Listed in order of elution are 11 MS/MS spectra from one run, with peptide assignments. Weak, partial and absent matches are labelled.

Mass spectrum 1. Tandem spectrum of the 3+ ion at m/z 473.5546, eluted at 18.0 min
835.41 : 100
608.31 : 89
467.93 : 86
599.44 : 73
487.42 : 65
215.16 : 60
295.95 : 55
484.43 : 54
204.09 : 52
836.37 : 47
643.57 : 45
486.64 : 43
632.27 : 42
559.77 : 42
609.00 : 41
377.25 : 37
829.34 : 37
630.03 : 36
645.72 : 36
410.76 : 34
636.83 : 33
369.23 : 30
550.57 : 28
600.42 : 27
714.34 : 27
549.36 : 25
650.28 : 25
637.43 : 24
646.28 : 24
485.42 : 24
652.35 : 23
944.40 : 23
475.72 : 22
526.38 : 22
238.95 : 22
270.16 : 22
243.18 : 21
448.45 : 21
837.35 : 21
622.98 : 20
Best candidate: RIVDDDDDRN[Deamidated]GK (99%)
Fragment annotation: {"204.09": "y_2", "270.16": "b_2", "369.23": "b_3", "410.76": "y_7++", "484.43": "b_4", "485.42": "b_4 M+1", "550.57": "b_9++", "599.44": "b_5 or b_10-H2O++", "608.31": "b_10++", "622.98": "y_11-H2O++", "632.27": "y_11++", "636.83": "b_11++", "714.34": "b_6", "829.34": "b_7", "944.40": "b_8"}

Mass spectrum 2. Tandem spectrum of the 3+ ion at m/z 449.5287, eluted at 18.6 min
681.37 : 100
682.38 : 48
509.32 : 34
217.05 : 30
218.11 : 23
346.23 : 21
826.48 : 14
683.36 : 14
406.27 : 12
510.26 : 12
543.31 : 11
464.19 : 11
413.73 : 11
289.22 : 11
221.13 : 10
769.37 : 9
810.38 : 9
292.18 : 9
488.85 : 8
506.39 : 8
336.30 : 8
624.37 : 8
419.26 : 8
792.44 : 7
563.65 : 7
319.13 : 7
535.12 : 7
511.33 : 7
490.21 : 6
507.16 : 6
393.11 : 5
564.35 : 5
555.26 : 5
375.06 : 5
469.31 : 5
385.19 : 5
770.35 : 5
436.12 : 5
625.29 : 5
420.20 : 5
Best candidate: GYDGQGPEHSSGR (99%)
Fragment annotation: {"221.13": "b_2", "336.30": "b_3", "385.19": "y_7++", "393.11": "b_4", "406.27": "y_4", "413.73": "y_8++", "543.31": "y_5", "769.37": "y_7", "770.35": "y_7 M+1", "826.48": "y_8"}

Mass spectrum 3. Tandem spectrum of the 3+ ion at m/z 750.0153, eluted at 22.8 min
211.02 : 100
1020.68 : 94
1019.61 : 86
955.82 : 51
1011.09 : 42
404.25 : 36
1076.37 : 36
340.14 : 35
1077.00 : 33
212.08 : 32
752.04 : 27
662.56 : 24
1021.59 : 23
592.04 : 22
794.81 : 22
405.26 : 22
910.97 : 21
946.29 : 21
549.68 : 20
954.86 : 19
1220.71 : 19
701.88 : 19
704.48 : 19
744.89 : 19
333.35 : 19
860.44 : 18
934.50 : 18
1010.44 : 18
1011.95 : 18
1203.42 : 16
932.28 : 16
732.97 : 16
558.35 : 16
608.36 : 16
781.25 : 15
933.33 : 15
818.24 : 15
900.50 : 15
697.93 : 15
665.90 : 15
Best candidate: PLESSEKEQSNSNNDNAASVK (99%)
Fragment annotation: {"211.02": "b_2", "333.35": "y_3", "340.14": "b_3", "404.25": "y_4", "558.35": "b_10++ or y_11-H2O++", "608.36": "y_17+++", "665.90": "y_13-H2O++", "704.48": "y_7", "900.50": "b_8", "954.86": "y_18++", "1010.44": "b_9-H2O or y_19-H2O++", "1019.61": "y_10 or y_19++", "1076.37": "y_20++", "1220.71": "y_12"}

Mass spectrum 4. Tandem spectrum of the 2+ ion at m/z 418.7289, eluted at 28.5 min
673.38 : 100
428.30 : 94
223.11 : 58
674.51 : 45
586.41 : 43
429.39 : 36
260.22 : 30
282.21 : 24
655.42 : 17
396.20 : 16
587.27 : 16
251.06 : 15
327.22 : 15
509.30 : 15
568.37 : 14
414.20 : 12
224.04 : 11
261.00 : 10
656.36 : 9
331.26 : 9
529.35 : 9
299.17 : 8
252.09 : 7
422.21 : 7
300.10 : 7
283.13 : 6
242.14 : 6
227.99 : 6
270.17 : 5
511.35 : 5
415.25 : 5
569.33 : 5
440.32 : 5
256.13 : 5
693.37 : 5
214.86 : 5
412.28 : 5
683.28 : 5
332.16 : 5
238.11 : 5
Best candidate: YSGTPALK (99%)
Fragment annotation: {"223.11": "a_2", "242.14": "y_2-H2O", "251.06": "b_2", "260.22": "y_2", "331.26": "y_3", "428.30": "y_4", "429.39": "y_4 M+1", "511.35": "y_5-H2O", "529.35": "y_5", "568.37": "y_6-H2O", "586.41": "y_6", "587.27": "y_6 M+1", "655.42": "y_7-H2O", "673.38": "y_7", "674.51": "y_7 M+1"}

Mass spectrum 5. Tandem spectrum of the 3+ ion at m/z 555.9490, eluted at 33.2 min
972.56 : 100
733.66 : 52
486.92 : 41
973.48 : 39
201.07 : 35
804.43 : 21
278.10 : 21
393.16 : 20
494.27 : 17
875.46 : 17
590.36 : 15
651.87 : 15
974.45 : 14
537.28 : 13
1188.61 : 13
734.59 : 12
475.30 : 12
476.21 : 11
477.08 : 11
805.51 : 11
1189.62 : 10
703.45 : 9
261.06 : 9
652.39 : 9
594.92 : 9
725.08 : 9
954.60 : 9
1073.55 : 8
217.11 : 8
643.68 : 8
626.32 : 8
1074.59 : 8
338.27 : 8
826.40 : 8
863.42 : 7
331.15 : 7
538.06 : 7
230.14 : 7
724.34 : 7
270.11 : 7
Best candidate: TVYNDTPATIDKAEK (75%) or TVYNDTPATLDKAEK (25%)
Fragment annotation for the leading candidate: {"201.07": "b_2", "475.30": "y_4", "486.92": "y_9++", "537.28": "y_10++", "590.36": "y_5", "594.92": "y_11++", "703.45": "y_6", "724.34": "y_13-H2O++", "733.66": "y_13++", "804.43": "y_7", "805.51": "y_7 M+1", "875.46": "y_8", "972.56": "y_9", "973.48": "y_9 M+1", "1073.55": "y_10", "1188.61": "y_11", "1189.62": "y_11 M+1"}

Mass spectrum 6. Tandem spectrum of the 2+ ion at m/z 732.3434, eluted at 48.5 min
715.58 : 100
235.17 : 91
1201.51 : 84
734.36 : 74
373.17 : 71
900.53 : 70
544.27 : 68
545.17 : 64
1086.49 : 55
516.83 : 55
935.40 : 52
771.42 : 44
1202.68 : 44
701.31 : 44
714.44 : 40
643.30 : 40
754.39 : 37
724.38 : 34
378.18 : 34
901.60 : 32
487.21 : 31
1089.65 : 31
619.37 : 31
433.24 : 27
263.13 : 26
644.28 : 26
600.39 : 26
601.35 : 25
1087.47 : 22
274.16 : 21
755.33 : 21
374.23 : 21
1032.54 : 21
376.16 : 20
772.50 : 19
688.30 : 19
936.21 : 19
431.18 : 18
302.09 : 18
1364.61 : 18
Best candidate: VYDWEQVGNPEK (99%)
Fragment annotation: {"235.17": "a_2", "263.13": "b_2", "373.17": "y_3", "374.23": "y_3 M+1", "378.18": "b_3", "487.21": "y_4", "544.27": "y_5", "643.30": "y_6", "771.42": "y_7", "772.50": "y_7 M+1", "900.53": "y_8", "901.60": "y_8 M+1", "1086.49": "y_9", "1087.47": "y_9 M+1", "1201.51": "y_10", "1202.68": "y_10 M+1", "1364.61": "y_11"}

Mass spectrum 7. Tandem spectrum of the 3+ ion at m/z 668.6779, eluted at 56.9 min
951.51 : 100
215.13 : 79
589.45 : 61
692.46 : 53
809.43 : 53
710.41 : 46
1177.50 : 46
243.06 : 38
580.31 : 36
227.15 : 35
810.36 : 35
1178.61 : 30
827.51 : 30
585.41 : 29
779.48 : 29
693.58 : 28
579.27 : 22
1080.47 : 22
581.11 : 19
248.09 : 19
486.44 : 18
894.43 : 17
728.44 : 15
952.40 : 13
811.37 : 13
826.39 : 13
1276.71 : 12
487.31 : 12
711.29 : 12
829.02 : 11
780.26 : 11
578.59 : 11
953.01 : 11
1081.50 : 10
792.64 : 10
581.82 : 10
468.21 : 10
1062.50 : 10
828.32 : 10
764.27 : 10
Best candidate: ELLEKDVPEGN[Deamidated]SLSMITK (95%)
Fragment annotation: {"215.13": "a_2", "243.06": "b_2", "248.09": "y_2", "468.21": "b_4-NH3 or y_9-NH3++", "579.27": "y_5", "580.31": "y_11-H2O++", "589.45": "y_11++", "692.46": "y_6", "693.58": "y_6 M+1", "710.41": "b_6-H2O", "728.44": "b_6", "779.48": "y_7", "809.43": "b_7-H2O", "810.36": "b_7-H2O M+1", "827.51": "b_7", "828.32": "b_7 M+1", "894.43": "y_8", "951.51": "y_9", "952.40": "y_9 M+1", "1062.50": "y_10-H2O", "1080.47": "y_10", "1081.50": "y_10 M+1", "1177.50": "y_11", "1178.61": "y_11 M+1", "1276.71": "y_12"}

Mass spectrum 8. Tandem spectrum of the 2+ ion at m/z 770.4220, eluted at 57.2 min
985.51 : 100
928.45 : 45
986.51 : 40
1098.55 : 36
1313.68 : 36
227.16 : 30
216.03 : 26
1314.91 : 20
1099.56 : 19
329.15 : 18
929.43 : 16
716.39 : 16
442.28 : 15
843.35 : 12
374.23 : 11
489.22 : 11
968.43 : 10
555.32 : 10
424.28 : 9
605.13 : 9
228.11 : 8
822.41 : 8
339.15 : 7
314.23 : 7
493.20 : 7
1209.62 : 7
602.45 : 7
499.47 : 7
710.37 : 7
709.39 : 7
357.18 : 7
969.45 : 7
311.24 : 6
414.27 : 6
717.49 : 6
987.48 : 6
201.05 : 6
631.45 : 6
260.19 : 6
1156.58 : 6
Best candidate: IISQLGPDNLDNLK (99%)
Fragment annotation: {"227.16": "b_2", "260.19": "y_2", "314.23": "b_3", "357.18": "y_3-NH3", "374.23": "y_3", "414.27": "a_4", "424.28": "b_4-H2O", "442.28": "b_4", "489.22": "y_4", "493.20": "y_9++", "555.32": "b_5", "602.45": "y_5", "709.39": "b_7", "716.39": "y_6", "717.49": "y_6 M+1", "928.45": "y_8", "929.43": "y_8 M+1", "968.43": "y_9-NH3", "969.45": "y_9-NH3 M+1", "985.51": "y_9", "986.51": "y_9 M+1", "1098.55": "y_10", "1099.56": "y_10 M+1", "1209.62": "y_11-NH3", "1313.68": "y_12"}

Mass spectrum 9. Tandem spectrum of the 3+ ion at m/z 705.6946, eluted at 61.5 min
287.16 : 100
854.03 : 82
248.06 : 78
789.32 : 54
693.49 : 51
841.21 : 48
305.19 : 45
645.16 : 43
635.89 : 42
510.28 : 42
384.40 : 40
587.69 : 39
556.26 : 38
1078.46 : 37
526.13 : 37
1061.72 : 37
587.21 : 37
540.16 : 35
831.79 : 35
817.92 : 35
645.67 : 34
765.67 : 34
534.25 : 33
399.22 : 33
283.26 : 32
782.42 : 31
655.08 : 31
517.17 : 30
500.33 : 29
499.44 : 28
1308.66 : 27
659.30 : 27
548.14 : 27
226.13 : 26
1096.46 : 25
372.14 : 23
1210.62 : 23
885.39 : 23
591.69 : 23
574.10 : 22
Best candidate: QSWDGPKPISIVGSTGSIGTQ (75%)
Fragment annotation: {"248.06": "y_2", "305.19": "y_3", "500.33": "b_4-NH3", "517.17": "b_4", "556.26": "b_5-H2O", "574.10": "b_5", "655.08": "b_12++", "1096.46": "b_10", "1308.66": "b_12"}

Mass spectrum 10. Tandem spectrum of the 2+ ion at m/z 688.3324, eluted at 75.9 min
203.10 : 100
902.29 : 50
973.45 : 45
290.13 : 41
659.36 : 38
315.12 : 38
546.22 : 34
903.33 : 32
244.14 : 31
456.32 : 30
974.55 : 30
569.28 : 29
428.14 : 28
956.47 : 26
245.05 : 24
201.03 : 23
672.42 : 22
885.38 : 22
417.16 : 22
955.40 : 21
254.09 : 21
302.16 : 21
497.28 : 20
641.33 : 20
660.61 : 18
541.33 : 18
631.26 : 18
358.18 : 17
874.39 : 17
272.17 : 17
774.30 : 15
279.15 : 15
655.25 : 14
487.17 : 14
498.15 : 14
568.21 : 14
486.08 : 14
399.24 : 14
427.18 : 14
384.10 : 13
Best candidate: TVDTLEGADPSSLA (99%)
Fragment annotation: {"201.03": "b_2", "203.10": "y_2", "272.17": "y_3-H2O", "290.13": "y_3", "399.24": "b_4-H2O", "417.16": "b_4", "631.26": "a_6", "641.33": "b_6-H2O", "659.36": "b_6", "874.39": "a_9", "902.29": "b_9", "903.33": "b_9 M+1"}

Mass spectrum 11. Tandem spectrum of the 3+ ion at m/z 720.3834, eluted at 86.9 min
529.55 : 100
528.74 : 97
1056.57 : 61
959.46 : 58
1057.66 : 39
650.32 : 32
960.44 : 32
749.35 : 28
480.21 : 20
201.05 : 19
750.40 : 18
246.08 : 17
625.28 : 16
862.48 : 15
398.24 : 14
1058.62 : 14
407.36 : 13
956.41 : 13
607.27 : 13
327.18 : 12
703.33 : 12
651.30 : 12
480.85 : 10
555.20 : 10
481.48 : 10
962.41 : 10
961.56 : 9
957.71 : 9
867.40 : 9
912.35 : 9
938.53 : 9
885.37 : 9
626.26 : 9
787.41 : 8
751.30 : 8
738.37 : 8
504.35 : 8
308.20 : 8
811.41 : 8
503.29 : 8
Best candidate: EAVLETIEAFPPIVFAGEAR (99%)
Fragment annotation: {"201.05": "b_2", "246.08": "y_2", "480.21": "y_9++", "503.29": "y_5", "528.74": "y_10++", "625.28": "b_6-H2O", "626.26": "b_6-H2O M+1", "650.32": "y_6", "651.30": "y_6 M+1", "738.37": "b_7-H2O", "749.35": "y_7", "862.48": "y_8", "867.40": "b_8-H2O", "885.37": "b_8", "938.53": "b_9-H2O", "956.41": "b_9", "957.71": "b_18++", "959.46": "y_9", "960.44": "y_9 M+1", "1056.57": "y_10", "1057.66": "y_10 M+1"}

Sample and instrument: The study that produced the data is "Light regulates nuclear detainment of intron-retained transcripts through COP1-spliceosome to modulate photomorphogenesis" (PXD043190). Source species: Arabidopsis thaliana. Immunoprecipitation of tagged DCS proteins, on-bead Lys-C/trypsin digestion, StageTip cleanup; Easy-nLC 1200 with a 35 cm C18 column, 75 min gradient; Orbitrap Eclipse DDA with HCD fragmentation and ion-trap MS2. Experimental condition: genotype: DCS6 overexpression (YFP tag); treatment: immunoprecipitation bait DCS6 (YFP tag). Protease: trypsin. The peptide ions were fragmented by HCD. Expect fragment mass errors of up to 0.5 m/z.